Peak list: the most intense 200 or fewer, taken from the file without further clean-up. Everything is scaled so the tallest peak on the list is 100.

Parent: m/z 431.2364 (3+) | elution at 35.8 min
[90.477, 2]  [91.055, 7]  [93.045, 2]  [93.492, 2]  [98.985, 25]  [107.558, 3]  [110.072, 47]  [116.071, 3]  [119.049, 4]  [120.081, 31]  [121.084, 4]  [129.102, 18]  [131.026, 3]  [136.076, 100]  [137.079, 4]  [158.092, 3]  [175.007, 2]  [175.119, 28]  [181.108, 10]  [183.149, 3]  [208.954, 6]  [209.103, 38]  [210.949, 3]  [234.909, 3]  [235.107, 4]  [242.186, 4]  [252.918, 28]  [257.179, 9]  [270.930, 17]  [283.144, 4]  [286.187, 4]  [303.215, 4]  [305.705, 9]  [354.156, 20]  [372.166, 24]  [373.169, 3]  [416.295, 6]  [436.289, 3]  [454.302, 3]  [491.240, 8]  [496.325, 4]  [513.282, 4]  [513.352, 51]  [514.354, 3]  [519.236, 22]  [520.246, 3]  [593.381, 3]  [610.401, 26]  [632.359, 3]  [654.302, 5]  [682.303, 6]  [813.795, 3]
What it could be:
* HAYFYPPLKR - 99%
Modifications: none; Elemental formula: C64H90N16O13; Monoisotopic mass: 1290.6873 Da; Mass error: +0.0 ppm; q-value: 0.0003; Observed mass: 1290.687 Da; Order not shown by the fragments: H1-A2
Peaks accounted for:
- 136.076: immonium Y
- 513.352: y4
- 110.072: immonium H
- 209.103: b2
- 120.081: immonium F
- 175.119: y1
- 610.401: y5
- 372.166: b3
- 519.236: b4
- 354.156: b3-H2O
- 181.108: a2
- 305.705: y5 2+
- 257.179: y4 2+
- 491.240: a4
- 416.295: y3
- 682.303: b5
- 654.302: a5
- 121.084: immonium F iso1
- 137.079: immonium Y iso1
- 286.187: y2-NH3
- 235.107: internal AY
- 303.215: y2
- 496.325: y4-NH3
- 242.186: internal LK
- 514.354: y4 iso1
- 158.092: y1-NH3
- 593.381: y5-NH3
- 373.169: b3 iso1
- 436.289: internal PPLK

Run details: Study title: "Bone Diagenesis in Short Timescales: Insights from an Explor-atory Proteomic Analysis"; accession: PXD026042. This sample is of Rattus rattus origin. The sample: material: limb bone; extract: acid-insoluble guanidine hydrochloride extract. Proteins were subjected to digestion with trypsin. Mass spectrometer used: Q Exactive HF.